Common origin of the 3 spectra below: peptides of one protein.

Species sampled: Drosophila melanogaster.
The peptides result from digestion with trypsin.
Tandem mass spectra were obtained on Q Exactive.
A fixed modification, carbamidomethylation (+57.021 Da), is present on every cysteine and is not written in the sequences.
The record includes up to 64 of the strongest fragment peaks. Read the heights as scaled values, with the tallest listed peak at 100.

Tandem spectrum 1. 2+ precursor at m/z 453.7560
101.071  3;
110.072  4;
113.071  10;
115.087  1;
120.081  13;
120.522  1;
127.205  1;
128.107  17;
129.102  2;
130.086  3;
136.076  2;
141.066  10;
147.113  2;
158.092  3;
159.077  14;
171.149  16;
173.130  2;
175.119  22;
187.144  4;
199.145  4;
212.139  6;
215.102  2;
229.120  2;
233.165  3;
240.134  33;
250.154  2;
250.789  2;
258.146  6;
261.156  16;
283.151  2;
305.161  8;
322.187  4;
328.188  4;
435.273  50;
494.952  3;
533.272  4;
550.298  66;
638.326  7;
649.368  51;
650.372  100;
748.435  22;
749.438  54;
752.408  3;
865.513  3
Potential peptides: {"GTVVDLFR": "99%"}
Peak annotations: 120.081 is Imm-F, 141.066 is b2-18, 158.092 is y1-17, 159.077 is b2, 171.149 is internal VV-28, 175.119 is y1, 199.145 is internal VV, 215.102 is internal VD, 229.120 is internal DL, 240.134 is b3-18, 258.146 is b3, 305.161 is y2-17, 322.187 is y2, 328.188 is internal VDL, 435.273 is y3, 533.272 is y4-17, 550.298 is y4, 649.368 is y5, 748.435 is y6

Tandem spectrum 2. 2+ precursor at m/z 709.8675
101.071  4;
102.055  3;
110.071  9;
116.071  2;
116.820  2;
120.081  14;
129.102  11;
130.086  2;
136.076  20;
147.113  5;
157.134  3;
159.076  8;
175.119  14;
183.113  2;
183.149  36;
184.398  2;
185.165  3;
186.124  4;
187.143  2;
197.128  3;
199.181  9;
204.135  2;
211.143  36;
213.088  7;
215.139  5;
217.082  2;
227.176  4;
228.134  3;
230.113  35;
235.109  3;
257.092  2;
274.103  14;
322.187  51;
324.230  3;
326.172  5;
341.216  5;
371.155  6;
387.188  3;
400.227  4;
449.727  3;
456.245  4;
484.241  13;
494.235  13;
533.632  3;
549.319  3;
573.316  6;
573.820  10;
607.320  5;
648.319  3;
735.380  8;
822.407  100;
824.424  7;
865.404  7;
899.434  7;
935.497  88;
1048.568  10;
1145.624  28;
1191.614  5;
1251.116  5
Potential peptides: {"TGDPIISQIGDFR": "99%"}
Peak annotations: 101.071 is Imm-Q, 120.081 is Imm-F, 159.076 is b2, 175.119 is y1, 183.149 is internal PI-28, 199.181 is internal II-28, 211.143 is internal PI, 213.088 is internal DP, 227.176 is internal II, 274.103 is b3, 322.187 is y2, 324.230 is internal PII, 326.172 is internal DPI, 371.155 is b4, 456.245 is a5, 484.241 is b5, 494.235 is y4, 573.316 is y10^2, 607.320 is y5, 735.380 is y6, 822.407 is y7, 935.497 is y8, 1048.568 is y9, 1145.624 is y10

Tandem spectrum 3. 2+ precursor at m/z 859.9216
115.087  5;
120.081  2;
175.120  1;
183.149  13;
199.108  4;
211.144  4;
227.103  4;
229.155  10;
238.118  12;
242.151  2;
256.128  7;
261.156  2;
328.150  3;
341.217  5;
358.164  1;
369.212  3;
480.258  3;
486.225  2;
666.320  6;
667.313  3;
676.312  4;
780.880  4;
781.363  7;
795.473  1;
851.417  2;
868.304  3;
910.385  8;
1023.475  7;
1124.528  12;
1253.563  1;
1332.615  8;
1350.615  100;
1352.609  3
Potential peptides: {"GTPLPETLEDGETFGR": "90%"}
Peak annotations: 120.081 is Imm-F, 175.120 is y1, 183.149 is internal PL-28, 199.108 is internal TP, 211.144 is internal PL, 227.103 is internal PE, 238.118 is b3-18, 256.128 is b3, 328.150 is internal PET, 341.217 is a4, 369.212 is b4, 480.258 is y4, 666.320 is y6, 780.880 is y14^2, 910.385 is y8, 1023.475 is y9, 1124.528 is y10, 1253.563 is y11, 1332.615 is y12-18, 1350.615 is y12

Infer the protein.
GH28654p (CG8654-RA, Q7K3M6).

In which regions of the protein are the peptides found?
TGDPIISQIGDFR (20-32), GTVVDLFR (296-303), GTPLPETLEDGETFGR (481-496).

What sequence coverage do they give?
Residue count: 37 covered of 502 total (7%).